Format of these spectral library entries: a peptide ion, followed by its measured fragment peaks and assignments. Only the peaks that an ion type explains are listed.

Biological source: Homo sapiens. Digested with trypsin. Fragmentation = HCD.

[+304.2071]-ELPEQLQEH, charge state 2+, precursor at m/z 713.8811
110.071	55	immonium H
156.077	100	y1
199.108	3	int(PE-CO)
227.103	9	int(PE)
240.098	4	int(EQ-H2O)
242.150	6	int(QL)
258.108	6	int(EQ)
267.109	27	y2-H2O
285.119	15	y2
355.161	22	int(PEQ)
395.167	8	y3-H2O
396.151	14	y3-NH3
406.263	4	a1
413.178	4	y3
434.259	44	b1
468.245	9	int(LPEQ)
519.347	9	a2
526.262	6	y4
547.342	88	b2
596.303	4	int(PEQLQ)
637.293	3	y5-NH3
725.345	4	int(PEQLQE)
745.443	6	a4
773.437	38	b4
873.501	9	a5
880.414	9	y7
901.496	48	b5
986.586	4	a6
1014.580	15	b6
1142.639	7	b7
1271.674	4	b8
Match confidence: confident, 99%

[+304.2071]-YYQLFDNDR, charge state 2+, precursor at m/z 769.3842
112.087	8	immonium R-NH3
120.081	22	immonium F
136.076	14	immonium Y
158.092	11	y1-NH3
175.119	93	y1
273.120	7	y2-NH3
292.129	13	int(YQ)
305.216	12	intact tag
387.162	17	y3-NH3
404.189	100	y3
440.284	14	a1
468.279	30	b1
502.189	7	y4-NH3
519.216	10	y4
631.341	21	b2
666.283	10	y5
731.406	6	a3
759.400	36	b3
779.367	11	y6
872.484	14	b4
907.424	6	y7
1070.489	16	y8
1134.583	6	b6
Match confidence: confident, 99%

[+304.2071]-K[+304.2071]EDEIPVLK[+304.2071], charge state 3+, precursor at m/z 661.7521
169.133	19	int(PV-CO)
197.128	11	int(PV)
305.215	15	intact tag
451.321	41	y1
491.298	38	b3²⁺
555.819	83	b4²⁺
564.405	48	y2
612.361	47	b5²⁺
663.473	12	y3
710.422	9	b7²⁺
760.525	100	y4
873.612	8	y5
981.590	8	b3
1110.629	21	b4
1223.715	16	b5
Match confidence: confident, 99%